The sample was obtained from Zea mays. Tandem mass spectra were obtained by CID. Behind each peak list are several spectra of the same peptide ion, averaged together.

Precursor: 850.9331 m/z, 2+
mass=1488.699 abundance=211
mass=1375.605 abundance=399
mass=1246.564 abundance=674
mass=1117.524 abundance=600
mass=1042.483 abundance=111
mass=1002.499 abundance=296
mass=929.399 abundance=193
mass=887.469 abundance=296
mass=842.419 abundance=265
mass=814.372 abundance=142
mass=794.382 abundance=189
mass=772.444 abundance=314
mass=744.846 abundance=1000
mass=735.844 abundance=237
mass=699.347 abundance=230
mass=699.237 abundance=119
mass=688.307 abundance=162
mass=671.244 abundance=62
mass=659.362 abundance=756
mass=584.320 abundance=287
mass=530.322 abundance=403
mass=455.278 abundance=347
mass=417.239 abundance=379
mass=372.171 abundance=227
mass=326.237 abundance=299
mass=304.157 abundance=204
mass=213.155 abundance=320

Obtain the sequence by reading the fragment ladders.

The precursor at m/z 850.9331, charge 2+, has a neutral mass of 1699.852 Da.

Beginning at water plus a proton (19.018), read the y ions from the C-terminus:
y2 304.157: +285.139 = a gap (could be E + R, or V + W, in either order)
y3 417.239: +113.082 = L/I
y4 530.322: +113.083 = L/I
y5 659.362: +129.040 = E
y6 772.444: +113.082 = L/I
y7 887.469: +115.025 = D
y8 1002.499: +115.030 = D
y9 1117.524: +115.025 = D
y10 1246.564: +129.040 = E
y11 1375.605: +129.041 = E
y12 1488.699: +113.094 = L/I
Between the last y ion and the whole peptide (MH+): 212.16 = a gap (could be L/I + V, in either order)

b series | from N-terminus | start H+ (1.007):
b2 213.155: +212.148 = a gap (could be L/I + V, in either order)
b3 326.237: +113.082 = L/I
b4 455.278: +129.041 = E
b5 584.320: +129.042 = E
b6 699.347: +115.027 = D
b7 814.372: +115.025 = D
b8 929.399: +115.027 = D
b9 1042.483: +113.084 = L/I

That gives [gap 212.148]LEEDDDLELL[gap 285.139]; these steps do not settle the rest. Any L could be I.

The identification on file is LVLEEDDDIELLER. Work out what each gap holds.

- LV: calculated 212.152, observed 212.148
- ER: calculated 285.144, observed 285.139
Whole peptide: calculated 1699.852 Da, measured 1699.852.

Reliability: 99%
Peak identities: 744.846: y12²⁺, 659.362: y5, 1246.564: y10, 1117.524: y9, 530.322: y4, 1375.605: y11, 417.239: y3, 455.278: b4, 213.155: b2, 772.444: y6, 326.237: b3, 1002.499: y8, 887.469: y7, 584.320: b5, 735.844: y12-H2O²⁺, 699.347: b6, 372.171: internal LEE, 1488.699: y12, 304.157: y2, 929.399: b8, 794.382: y13²⁺, 688.307: y11²⁺, 814.372: b7, 1042.483: b9